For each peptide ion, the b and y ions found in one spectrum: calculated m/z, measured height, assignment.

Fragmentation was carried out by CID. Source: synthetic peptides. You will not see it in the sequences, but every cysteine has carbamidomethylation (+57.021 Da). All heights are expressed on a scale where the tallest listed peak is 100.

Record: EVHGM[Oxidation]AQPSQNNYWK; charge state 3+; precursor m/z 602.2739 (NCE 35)
peak 183.592 1 [b3++] | peak 212.103 1 [b4++] | peak 229.118 1 [b2+] | peak 285.621 1 [b5++]
peak 305.653 1 [y4++] | peak 321.139 7 [b6++] | peak 333.192 3 [y2+] | peak 362.674 2 [y5++]
peak 366.177 1 [b3+] | peak 385.169 19 [b7++] | peak 423.199 1 [b4+] | peak 426.704 2 [y6++]
peak 433.695 2 [b8++] | peak 470.220 3 [y7++] | peak 477.211 10 [b9++] | peak 496.255 2 [y3+]
peak 518.746 100 [y8++] | peak 541.240 7 [b10++] | peak 570.234 3 [b5+] | peak 582.775 3 [y9++]
peak 598.262 1 [b11++] | peak 610.298 2 [y4+] | peak 618.294 1 [y10++] | peak 641.271 4 [b6+]
peak 655.283 2 [b12++] | peak 720.322 2 [y12++] | peak 724.341 9 [y5+] | peak 736.815 6 [b13++]
peak 769.330 42 [b7+] | peak 788.852 1 [y13++] | peak 829.854 8 [b14++] | peak 838.386 1 [y14++]
peak 852.400 12 [y6+] | peak 866.383 1 [b8+] | peak 939.432 2 [y7+] | peak 953.415 1 [b9+]
peak 1036.485 40 [y8+] | peak 1081.473 1 [b10+] | peak 1164.543 1 [y9+] | peak 1195.516 1 [b11+]
peak 1472.622 1 [b13+]

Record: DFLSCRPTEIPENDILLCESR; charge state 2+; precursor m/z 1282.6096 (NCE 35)
peak 376.187 1 [b3+] | peak 391.194 1 [y3+] | peak 463.219 1 [b4+] | peak 551.224 1 [y4+]
peak 623.249 1 [b5+] | peak 664.308 3 [y5+] | peak 673.324 1 [y11++] | peak 723.340 1 [b12++]
peak 729.867 1 [y12++] | peak 777.392 3 [y6+] | peak 779.350 3 [b6+] | peak 780.362 1 [b13++]
peak 794.388 1 [y13++] | peak 876.403 1 [b7+] | peak 890.476 34 [y7+] | peak 893.438 1 [y15++]
peak 894.417 1 [b15++] | peak 950.959 1 [b16++] | peak 971.489 2 [y16++] | peak 977.451 1 [b8+]
peak 1005.503 2 [y8+] | peak 1007.501 1 [b17++] | peak 1051.504 2 [y17++] | peak 1087.516 1 [b18++]
peak 1095.020 2 [y18++] | peak 1106.494 12 [b9+] | peak 1119.546 9 [y9+] | peak 1151.562 1 [y19++]
peak 1152.038 2 [b19++] | peak 1195.554 1 [b20++] | peak 1219.578 9 [b10+] | peak 1225.096 100 [y20++]
peak 1248.589 1 [y10+] | peak 1316.630 1 [b11+] | peak 1345.642 17 [y11+] | peak 1445.673 7 [b12+]
peak 1458.726 10 [y12+] | peak 1559.716 5 [b13+] | peak 1587.768 1 [y13+] | peak 1674.743 22 [b14+]
peak 1688.816 1 [y14+] | peak 1785.869 10 [y15+] | peak 1787.827 2 [b15+] | peak 1900.911 2 [b16+]
peak 1941.970 1 [y16+]

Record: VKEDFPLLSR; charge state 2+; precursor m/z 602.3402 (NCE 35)
peak 175.119 1 [y1+] | peak 228.171 12 [b2+] | peak 262.151 4 [y2+] | peak 293.190 1 [y5++]
peak 310.158 1 [b5++] | peak 357.213 11 [b3+] | peak 375.235 3 [y3+] | peak 415.226 1 [b7++]
peak 424.237 1 [y7++] | peak 472.240 17 [b4+] | peak 488.319 2 [y4+] | peak 488.759 2 [y8++]
peak 515.284 1 [b9++] | peak 552.806 40 [y9++] | peak 585.372 45 [y5+] | peak 619.309 12 [b5+]
peak 716.361 1 [b6+] | peak 732.440 38 [y6+] | peak 829.445 2 [b7+] | peak 847.467 31 [y7+]
peak 942.529 4 [b8+] | peak 976.510 100 [y8+] | peak 1029.562 1 [b9+] | peak 1104.605 1 [y9+]

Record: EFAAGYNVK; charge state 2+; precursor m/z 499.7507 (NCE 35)
peak 147.113 1 [y1+] | peak 246.181 3 [y2+] | peak 277.118 4 [b2+] | peak 290.658 1 [y5++]
peak 326.177 1 [y6++] | peak 348.155 2 [b3+] | peak 360.224 17 [y3+] | peak 361.695 13 [y7++]
peak 419.193 2 [b4+] | peak 435.229 1 [y8++] | peak 476.214 1 [b5+] | peak 523.287 17 [y4+]
peak 580.309 100 [y5+] | peak 639.277 1 [b6+] | peak 651.346 28 [y6+] | peak 722.383 16 [y7+]
peak 753.320 1 [b7+] | peak 852.389 1 [b8+] | peak 869.452 1 [y8+]

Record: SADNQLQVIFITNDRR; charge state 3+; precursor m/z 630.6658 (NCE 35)
peak 175.119 1 [y1+] | peak 223.627 1 [y3++] | peak 274.103 6 [b3+] | peak 280.649 1 [y4++]
peak 331.172 8 [y5++] | peak 331.220 8 [y2+] | peak 388.146 6 [b4+] | peak 446.247 1 [y3+]
peak 461.249 6 [y7++] | peak 516.205 7 [b5+] | peak 517.791 5 [y8++] | peak 567.325 13 [y9++]
peak 629.289 1 [b6+] | peak 631.354 1 [y10++] | peak 661.338 1 [y5+] | peak 687.896 51 [y11++]
peak 751.926 19 [y12++] | peak 757.348 2 [b7+] | peak 774.422 1 [y6+] | peak 808.947 33 [y13++]
peak 856.416 1 [b8+] | peak 866.460 100 [y14++] | peak 901.979 1 [y15++] | peak 921.490 1 [y7+]
peak 969.500 1 [b9+] | peak 1034.574 1 [y8+] | peak 1116.568 1 [b10+] | peak 1133.643 1 [y9+]
peak 1229.652 1 [b11+] | peak 1261.701 1 [y10+] | peak 1330.700 1 [b12+] | peak 1444.743 1 [b13+]
peak 1559.770 1 [b14+]

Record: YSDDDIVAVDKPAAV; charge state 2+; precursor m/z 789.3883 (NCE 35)
peak 251.103 1 [b2+] | peak 260.160 1 [y3+] | peak 350.205 1 [y7++] | peak 357.213 15 [y4+]
peak 366.130 2 [b3+] | peak 435.258 1 [y9++] | peak 481.157 7 [b4+] | peak 485.308 17 [y5+]
peak 549.314 1 [y11++] | peak 596.183 11 [b5+] | peak 600.335 74 [y6+] | peak 611.285 1 [b11++]
peak 664.341 5 [y13++] | peak 695.330 4 [b13++] | peak 699.404 57 [y7+] | peak 707.857 2 [y14++]
peak 709.268 27 [b6+] | peak 730.849 18 [b14++] | peak 770.441 100 [y8+] | peak 808.336 25 [b7+]
peak 869.509 67 [y9+] | peak 879.373 32 [b8+] | peak 978.441 42 [b9+] | peak 982.593 10 [y10+]
peak 1093.468 15 [b10+] | peak 1097.620 5 [y11+] | peak 1212.647 2 [y12+] | peak 1221.563 13 [b11+]
peak 1318.616 1 [b12+] | peak 1327.674 3 [y13+] | peak 1389.653 5 [b13+] | peak 1414.706 1 [y14+]
peak 1460.690 1 [b14+]

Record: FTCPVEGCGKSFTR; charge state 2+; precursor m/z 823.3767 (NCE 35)
peak 249.123 1 [b2+] | peak 276.167 4 [y2+] | peak 409.154 7 [b3+] | peak 423.235 8 [y3+]
peak 428.211 2 [y7++] | peak 456.721 3 [y8++] | peak 506.207 6 [b4+] | peak 510.267 26 [y4+]
peak 521.243 6 [y9++] | peak 570.777 8 [y10++] | peak 605.275 5 [b5+] | peak 612.263 1 [b11++]
peak 619.303 69 [y11++] | peak 638.362 7 [y5+] | peak 695.383 27 [y6+] | peak 699.319 100 [y12++]
peak 734.318 16 [b6+] | peak 736.321 5 [b13++] | peak 749.842 19 [y13++] | peak 791.339 65 [b7+]
peak 855.414 12 [y7+] | peak 912.436 70 [y8+] | peak 951.370 3 [b8+] | peak 1008.391 2 [b9+]
peak 1041.478 42 [y9+] | peak 1136.486 5 [b10+] | peak 1140.547 11 [y10+] | peak 1223.518 2 [b11+]
peak 1237.599 89 [y11+] | peak 1370.587 2 [b12+] | peak 1397.630 6 [y12+] | peak 1471.634 6 [b13+]
peak 1498.678 1 [y13+]

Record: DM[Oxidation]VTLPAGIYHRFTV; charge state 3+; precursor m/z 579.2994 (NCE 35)
peak 219.134 1 [y2+] | peak 263.070 28 [b2+] | peak 330.185 1 [y5++] | peak 362.138 14 [b3+]
peak 366.202 1 [y3+] | peak 411.716 4 [y6++] | peak 463.186 7 [b4+] | peak 468.259 1 [y7++]
peak 496.769 5 [y8++] | peak 522.303 8 [y4+] | peak 532.288 2 [y9++] | peak 607.797 1 [b11++]
peak 637.356 30 [y11++] | peak 659.362 5 [y5+] | peak 685.848 2 [b12++] | peak 687.880 100 [y12++]
peak 737.414 96 [y13++] | peak 744.360 2 [b7+] | peak 759.382 3 [b13++] | peak 801.381 3 [b8+]
peak 809.906 3 [b14++] | peak 822.426 7 [y6+] | peak 914.465 1 [b9+] | peak 935.510 1 [y7+]
peak 992.531 2 [y8+] | peak 1063.568 1 [y9+] | peak 1077.529 1 [b10+] | peak 1160.621 1 [y10+]
peak 1273.705 1 [y11+]

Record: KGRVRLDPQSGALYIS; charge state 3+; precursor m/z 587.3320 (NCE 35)
peak 171.616 1 [b3++] | peak 186.124 1 [b2+] | peak 219.134 3 [y2+] | peak 221.150 1 [b4++]
peak 299.201 1 [b5++] | peak 342.225 1 [b3+] | peak 382.197 1 [y3+] | peak 413.256 10 [b7++]
peak 441.293 1 [b4+] | peak 461.783 1 [b8++] | peak 495.281 1 [y4+] | peak 525.812 1 [b9++]
peak 566.318 1 [y5+] | peak 569.328 7 [b10++] | peak 597.394 1 [b5+] | peak 597.839 1 [b11++]
peak 623.340 1 [y6+] | peak 633.357 3 [b12++] | peak 660.351 1 [y12++] | peak 689.899 18 [b13++]
peak 709.886 1 [y13++] | peak 710.372 1 [y7+] | peak 710.478 1 [b6+] | peak 771.431 100 [b14++]
peak 816.447 4 [y15++] | peak 825.505 1 [b7+] | peak 827.973 39 [b15++] | peak 838.430 1 [y8+]
peak 922.558 1 [b8+] | peak 935.483 2 [y9+] | peak 1050.510 1 [y10+] | peak 1050.617 1 [b9+]